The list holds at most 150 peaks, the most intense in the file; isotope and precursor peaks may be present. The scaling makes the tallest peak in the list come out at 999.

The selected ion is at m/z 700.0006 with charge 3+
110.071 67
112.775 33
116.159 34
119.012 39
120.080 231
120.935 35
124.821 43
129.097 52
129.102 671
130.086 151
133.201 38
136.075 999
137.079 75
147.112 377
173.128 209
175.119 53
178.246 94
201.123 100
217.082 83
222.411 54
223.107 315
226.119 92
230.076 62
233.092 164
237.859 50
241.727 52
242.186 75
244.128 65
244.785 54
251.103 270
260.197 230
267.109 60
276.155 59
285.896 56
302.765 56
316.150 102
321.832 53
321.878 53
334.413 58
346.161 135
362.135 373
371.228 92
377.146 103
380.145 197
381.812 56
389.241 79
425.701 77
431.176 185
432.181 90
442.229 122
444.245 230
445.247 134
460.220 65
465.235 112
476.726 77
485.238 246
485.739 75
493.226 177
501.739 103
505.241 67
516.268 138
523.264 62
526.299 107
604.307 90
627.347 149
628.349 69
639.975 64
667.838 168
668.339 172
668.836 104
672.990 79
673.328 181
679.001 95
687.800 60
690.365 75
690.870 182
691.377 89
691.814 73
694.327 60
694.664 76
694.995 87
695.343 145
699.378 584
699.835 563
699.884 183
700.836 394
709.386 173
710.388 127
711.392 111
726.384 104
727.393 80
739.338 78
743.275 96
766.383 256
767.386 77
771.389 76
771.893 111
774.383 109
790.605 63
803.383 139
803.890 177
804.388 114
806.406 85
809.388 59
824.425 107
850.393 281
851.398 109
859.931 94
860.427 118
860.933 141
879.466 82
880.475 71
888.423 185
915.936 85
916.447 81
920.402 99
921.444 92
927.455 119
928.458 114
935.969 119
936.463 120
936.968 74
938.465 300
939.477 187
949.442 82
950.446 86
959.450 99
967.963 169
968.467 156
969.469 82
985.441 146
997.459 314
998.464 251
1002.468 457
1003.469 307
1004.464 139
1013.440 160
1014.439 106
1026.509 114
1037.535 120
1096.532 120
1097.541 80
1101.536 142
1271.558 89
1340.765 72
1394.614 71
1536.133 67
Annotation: 147.112 (y1) | 260.197 (y2) | 389.241 (y3) | 526.299 (y4) | 627.347 (y5) | 774.383 (y6) | 888.423 (y7) | 1002.468 (y8) | 501.739 (y8²⁺) | 1101.536 (y9) | 739.338 (y12²⁺) | 803.383 (y13²⁺) | 859.931 (y14²⁺) | 967.963 (y16²⁺) | 251.103 (b2) | 380.145 (b3) | 493.226 (b4) | 850.393 (b7) | 425.701 (b7²⁺) | 997.459 (b8) | 1096.532 (b9) | 129.102 (y1-H2O) | 130.086 (y1-NH3) | 242.186 (y2-H2O) | 371.228 (y3-H2O) | 710.388 (y6-CH4SO) | 824.425 (y7-CH4SO) | 938.465 (y8-CH4SO) | 985.441 (y8-NH3) | 1037.535 (y9-CH4SO) | 771.389 (y13-CH4SO²⁺) | 915.936 (y15-NH3²⁺) | 935.969 (y16-CH4SO²⁺) | 959.450 (y16-NH3²⁺) | 233.092 (b2-H2O) | 362.135 (b3-H2O) | 223.107 (a2) | 465.235 (a4) | 969.469 (a8) | 694.327 (prec-NH3³⁺) | 217.082 (SE internal) | 230.076 (ND internal) | 267.109 (HE internal) | 377.146 (NDF internal) | 505.241 (KNDF internal) | 110.071 (H immonium) | 120.080 (F immonium) | 136.075 (Y immonium) | 137.079 (Y immonium iso1) | 628.349 (y5 iso1) | 694.664 (prec-NH3³⁺ iso1) | 694.995 (prec-NH3³⁺ iso2) | 711.392 (y6-CH4SO iso1) | 771.893 (y13-CH4SO²⁺ iso1) | 803.890 (y13²⁺ iso1) | 804.388 (y13²⁺ iso2) | 851.398 (b7 iso1) | 860.427 (y14²⁺ iso1) | 860.933 (y14²⁺ iso2) | 936.463 (y16-CH4SO²⁺ iso1) | 936.968 (y16-CH4SO²⁺ iso2) | 968.467 (y16²⁺ iso1) | 998.464 (b8 iso1) | 1003.469 (y8 iso1) | 1004.464 (y8 iso2) | 1097.541 (b9 iso1)
Leading candidate: YSEIKNDFVNNM[+15.9949]THELK
P(correct): 0.99
Modified residues: oxidation on M12; Intensity explained: 55%; Backbone bonds with an ion: 15 of 16; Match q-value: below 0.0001; Measured neutral mass: 2096.980 Da; Order not fixed by the main ion series: N6-D7
Probably mixed in: DKEM[+15.9949]LATAFSNR, 2+, precursor 699.84. Ions: 175.119 (y1) | 244.128 (b2) | 523.264 (y4) | 695.343 (y6) | 766.383 (y7) | 879.466 (y8) | 1026.509 (y9)

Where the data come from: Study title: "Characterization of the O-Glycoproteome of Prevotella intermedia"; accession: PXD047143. Species of origin: Prevotella intermedia ATCC 25611 = DSM 20706. The sample: strain: ATCC 25611. The protease used was trypsin. The mass spectrometer was Orbitrap Fusion Lumos.